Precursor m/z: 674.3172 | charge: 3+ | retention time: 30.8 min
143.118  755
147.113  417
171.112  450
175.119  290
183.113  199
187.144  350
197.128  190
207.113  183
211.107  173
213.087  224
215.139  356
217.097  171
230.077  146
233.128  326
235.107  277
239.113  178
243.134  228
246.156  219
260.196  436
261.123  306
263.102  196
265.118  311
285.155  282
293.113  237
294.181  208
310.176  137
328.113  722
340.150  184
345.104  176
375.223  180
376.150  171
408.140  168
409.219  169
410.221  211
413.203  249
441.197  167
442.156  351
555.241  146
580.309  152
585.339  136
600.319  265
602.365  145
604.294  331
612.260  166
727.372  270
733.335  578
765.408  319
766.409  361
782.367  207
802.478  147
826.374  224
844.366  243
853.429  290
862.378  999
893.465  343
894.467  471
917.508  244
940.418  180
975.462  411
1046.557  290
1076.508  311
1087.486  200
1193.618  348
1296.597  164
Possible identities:
1. AVNPDDIGYTLEENDDIK (confident)
Modified residues: none; Chemical formula: C86H133N21O35; Calculated monoisotopic mass: 2019.9273 Da; Backbone bonds with an ion: 13 of 17; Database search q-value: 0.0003; Measured neutral mass: 2019.930 Da
Peak identities:
- 143.118: a2
- 147.113: y1
- 171.112: b2
- 260.196: y2
- 285.155: b3
- 328.113: internal PDD
- 345.104: internal NDD
- 375.223: y3
- 441.197: internal PDDI
- 442.156: internal NPDD
- 604.294: y5
- 612.260: b6
- 733.335: y6
- 782.367: b8
- 844.366: y7-18
- 862.378: y7
- 975.462: y8
- 1076.508: y9
- 1296.597: y11

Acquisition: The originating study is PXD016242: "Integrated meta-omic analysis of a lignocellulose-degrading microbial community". Conditions of this sample: organism: SEM1b microbial consortium (Ruminiclostridium thermocellum, Coprothermobacter proteolyticus, Methanothermobacter thermautotrophicus and others); material: cells from culture; medium: spruce cellulose medium; time: 13 h. Enzyme: trypsin. For these measurements the instrument was Q Exactive and fragmentation was done by HCD.